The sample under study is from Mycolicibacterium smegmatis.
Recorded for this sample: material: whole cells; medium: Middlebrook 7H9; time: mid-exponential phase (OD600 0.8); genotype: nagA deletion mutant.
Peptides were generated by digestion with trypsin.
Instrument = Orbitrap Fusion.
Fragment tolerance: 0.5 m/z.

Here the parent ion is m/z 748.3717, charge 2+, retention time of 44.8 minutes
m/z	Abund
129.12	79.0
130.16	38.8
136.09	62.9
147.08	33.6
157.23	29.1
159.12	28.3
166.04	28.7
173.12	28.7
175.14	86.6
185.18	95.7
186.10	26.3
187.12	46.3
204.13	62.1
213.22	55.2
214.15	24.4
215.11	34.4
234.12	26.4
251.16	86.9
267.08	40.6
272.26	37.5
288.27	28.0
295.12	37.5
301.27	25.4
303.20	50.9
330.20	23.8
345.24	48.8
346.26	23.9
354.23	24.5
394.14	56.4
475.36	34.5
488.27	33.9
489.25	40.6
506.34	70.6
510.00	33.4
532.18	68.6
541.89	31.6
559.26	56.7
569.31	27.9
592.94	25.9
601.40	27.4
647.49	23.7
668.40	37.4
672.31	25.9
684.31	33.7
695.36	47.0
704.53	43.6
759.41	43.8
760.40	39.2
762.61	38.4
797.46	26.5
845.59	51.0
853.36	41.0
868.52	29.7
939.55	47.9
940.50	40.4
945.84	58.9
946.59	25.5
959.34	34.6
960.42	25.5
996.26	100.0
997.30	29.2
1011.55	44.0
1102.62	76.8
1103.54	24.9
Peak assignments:
- 175.14: y1 +R
- 569.31: y5
- 668.40: y6 +V
- 797.46: y7 +E
- 868.52: y8 +A
- 939.55: y9 +A
- 1102.62: y10 +Y
- 601.40: y11++ +V
- 295.12: b2 +M[+15.9949]F
- 394.14: b3 +V
- 157.23: y1-H2O
- 267.08: a2
- 136.09: immonium Y
- 1103.54: y10 13C
ID: M[+15.9949]FVYAAEVAHSVR, probability 99%
Chemical formula: C67H102N18O19S
Theoretical neutral mass: 1494.7289 Da
Precursor error: -0.1 ppm
Precursor neutral mass: 1494.729 Da